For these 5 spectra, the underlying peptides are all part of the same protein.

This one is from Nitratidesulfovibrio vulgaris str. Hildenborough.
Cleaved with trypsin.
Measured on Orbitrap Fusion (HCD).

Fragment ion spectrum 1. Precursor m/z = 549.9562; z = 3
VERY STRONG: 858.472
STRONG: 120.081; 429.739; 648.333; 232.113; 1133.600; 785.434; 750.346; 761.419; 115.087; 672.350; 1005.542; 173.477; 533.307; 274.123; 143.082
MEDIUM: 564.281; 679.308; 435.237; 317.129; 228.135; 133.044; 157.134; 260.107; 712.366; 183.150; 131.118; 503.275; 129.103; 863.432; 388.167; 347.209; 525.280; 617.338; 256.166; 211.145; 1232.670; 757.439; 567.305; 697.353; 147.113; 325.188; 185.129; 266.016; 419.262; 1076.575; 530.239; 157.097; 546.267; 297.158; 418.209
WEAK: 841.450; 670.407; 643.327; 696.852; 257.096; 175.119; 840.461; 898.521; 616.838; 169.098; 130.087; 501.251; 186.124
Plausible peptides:
* AALC[+57.0215]VGAFPLDNSGKK (0.99)
Annotation:
a2	115.09
imm. F	120.08
y1-H2O	129.10
y1-NH3	130.09
imm. C(cam)	133.04
b2	143.08
y1	147.11
VG internal	157.10
AL-CO internal	157.13
PL-CO internal	183.15
AL internal	185.13
GK internal	186.12
PL internal	211.15
VGA internal	228.14
C[+57.0215]V-CO internal	232.11
b3	256.17
C[+57.0215]V internal	260.11
LC[+57.0215] internal	274.12
C[+57.0215]VG internal	317.13
C[+57.0215]VGA internal	388.17
y4	419.26
y8^2	429.74
y9^2	503.28
y5	533.31
y11^2	567.31
y12^2	616.84
b7	643.33
y6	648.33
y13^2	696.85
y7	761.42
y8-H2O	840.46
y8-NH3	841.45
y8	858.47
y9	1005.54
y10	1076.58
y11	1133.60
y12	1232.67

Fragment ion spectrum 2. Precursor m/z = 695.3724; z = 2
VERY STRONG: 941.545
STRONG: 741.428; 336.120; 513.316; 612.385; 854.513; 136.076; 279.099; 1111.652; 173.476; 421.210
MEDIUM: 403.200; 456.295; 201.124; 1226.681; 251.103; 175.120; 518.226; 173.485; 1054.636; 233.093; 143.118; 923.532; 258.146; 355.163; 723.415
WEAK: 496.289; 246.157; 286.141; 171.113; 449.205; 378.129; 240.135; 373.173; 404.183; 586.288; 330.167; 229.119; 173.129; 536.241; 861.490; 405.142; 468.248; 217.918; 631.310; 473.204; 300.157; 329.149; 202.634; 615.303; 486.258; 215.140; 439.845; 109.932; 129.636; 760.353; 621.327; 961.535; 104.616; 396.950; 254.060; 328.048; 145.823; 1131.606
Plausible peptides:
* YDGLSLEVGPLAR (0.99)
Annotation:
imm. Y	136.08
GL-CO internal	143.12
GL internal	171.11
LS-CO internal	173.13
y1	175.12
LS internal	201.12
EV internal	229.12
GLS-H2O internal	240.14
y2	246.16
a2	251.10
GLS internal	258.15
b2	279.10
DGL internal	286.14
SLE internal	330.17
b3	336.12
DGLS internal	373.17
a4	421.21
b4	449.21
y4	456.30
y5-NH3	496.29
y5	513.32
b5-H2O	518.23
b5	536.24
y6	612.39
b6-H2O	631.31
y7-H2O	723.42
y7	741.43
b7-H2O	760.35
y8	854.51
y9-H2O	923.53
y9	941.55
y10	1054.64
y11	1111.65
y12	1226.68

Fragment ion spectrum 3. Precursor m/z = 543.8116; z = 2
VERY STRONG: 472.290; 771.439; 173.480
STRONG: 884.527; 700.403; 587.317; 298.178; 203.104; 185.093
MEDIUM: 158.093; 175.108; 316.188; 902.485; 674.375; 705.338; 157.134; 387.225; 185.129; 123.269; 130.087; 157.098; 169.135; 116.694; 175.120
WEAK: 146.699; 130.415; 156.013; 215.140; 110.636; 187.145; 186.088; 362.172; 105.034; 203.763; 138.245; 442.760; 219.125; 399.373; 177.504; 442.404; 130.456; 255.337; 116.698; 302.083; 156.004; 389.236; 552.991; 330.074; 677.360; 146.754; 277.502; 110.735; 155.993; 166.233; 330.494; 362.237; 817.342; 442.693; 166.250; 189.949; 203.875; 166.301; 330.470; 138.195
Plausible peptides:
* TTIAIDPVTR (0.99)
Annotation:
IA-CO internal	157.13
y1-NH3	158.09
a2	175.11
y1	175.12
b2-H2O	185.09
IA internal	185.13
TI-CO internal	187.15
b2	203.10
TI internal	215.14
b3-H2O	298.18
b3	316.19
b4	387.23
y4	472.29
y5	587.32
y6	700.40
y7	771.44
y8	884.53

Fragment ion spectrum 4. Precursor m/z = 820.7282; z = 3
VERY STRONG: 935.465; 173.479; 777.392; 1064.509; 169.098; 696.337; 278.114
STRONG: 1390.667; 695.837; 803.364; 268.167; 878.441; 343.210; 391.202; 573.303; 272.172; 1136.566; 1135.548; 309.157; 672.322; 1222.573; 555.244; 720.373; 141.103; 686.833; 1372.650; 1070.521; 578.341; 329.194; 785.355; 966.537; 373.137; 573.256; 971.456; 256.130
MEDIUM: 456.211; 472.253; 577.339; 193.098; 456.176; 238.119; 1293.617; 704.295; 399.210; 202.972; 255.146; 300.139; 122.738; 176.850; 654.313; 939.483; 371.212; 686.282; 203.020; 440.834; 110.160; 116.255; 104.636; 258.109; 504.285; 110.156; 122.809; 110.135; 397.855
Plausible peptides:
* AGEDTVVMPAVPASAEGTGFTEAPR (0.99)
Annotation:
PA-CO internal	141.10
PA internal	169.10
PAS-H2O internal	238.12
y2-NH3	255.15
PAS internal	256.13
b3	258.11
PAV internal	268.17
y2	272.17
MPA internal	300.14
y3	343.21
b4	373.14
VMPA internal	399.21
b5-H2O	456.18
PASAE internal	456.21
y4	472.25
b6-H2O	555.24
b6	573.26
y5	573.30
b7-H2O	654.31
b7	672.32
y14-H2O^2	686.83
y14^2	695.84
y14^2 M+1	696.34
y6	720.37
y7	777.39
b8-H2O	785.36
b8	803.36
y8	878.44
y9	935.47
b10	971.46
y10	1064.51
b11	1070.52
y11	1135.55
y12	1222.57
y13	1293.62
y14-H2O	1372.65
y14	1390.67

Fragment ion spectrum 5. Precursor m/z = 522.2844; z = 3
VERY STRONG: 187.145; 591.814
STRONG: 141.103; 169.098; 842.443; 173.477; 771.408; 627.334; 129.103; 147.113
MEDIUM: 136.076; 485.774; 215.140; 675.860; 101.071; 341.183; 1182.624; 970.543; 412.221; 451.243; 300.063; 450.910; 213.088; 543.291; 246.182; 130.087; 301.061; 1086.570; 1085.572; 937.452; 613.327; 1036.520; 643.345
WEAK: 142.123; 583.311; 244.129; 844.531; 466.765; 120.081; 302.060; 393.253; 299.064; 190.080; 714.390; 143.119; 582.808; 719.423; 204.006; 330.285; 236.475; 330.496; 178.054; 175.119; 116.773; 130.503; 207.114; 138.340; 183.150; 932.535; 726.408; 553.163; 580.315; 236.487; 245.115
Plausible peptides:
* TIPAPDKAGAYSFVK (0.99)
Annotation:
imm. F	120.08
y1-H2O	129.10
y1-NH3	130.09
imm. Y	136.08
PA-CO internal	141.10
y1	147.11
PA internal	169.10
a2	187.15
PD internal	213.09
b2	215.14
DK internal	244.13
y2	246.18
PDK internal	341.18
y3	393.25
APDK internal	412.22
y13^3	450.91
y13^3 M+1	451.24
y9^2	485.77
b11^2	543.29
PAPDKA internal	580.32
y11-H2O^2	582.81
y11^2	591.81
y12^2	627.33
y5	643.35
y13^2	675.86
y6	714.39
y7	771.41
y8	842.44
y9	970.54
b11	1085.57
b11 M+1	1086.57
y11	1182.62

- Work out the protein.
  Periplasmic [NiFe] hydrogenase large subunit (hysA, Q72AS3).

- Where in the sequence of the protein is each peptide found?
  TTIAIDPVTR (17-26), AALCVGAFPLDNSGKK (244-259), TIPAPDKAGAYSFVK (303-317), YDGLSLEVGPLAR (321-333), AGEDTVVMPAVPASAEGTGFTEAPR (398-422).

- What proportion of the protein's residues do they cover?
  Coverage by residue: 79 of 510 (15%).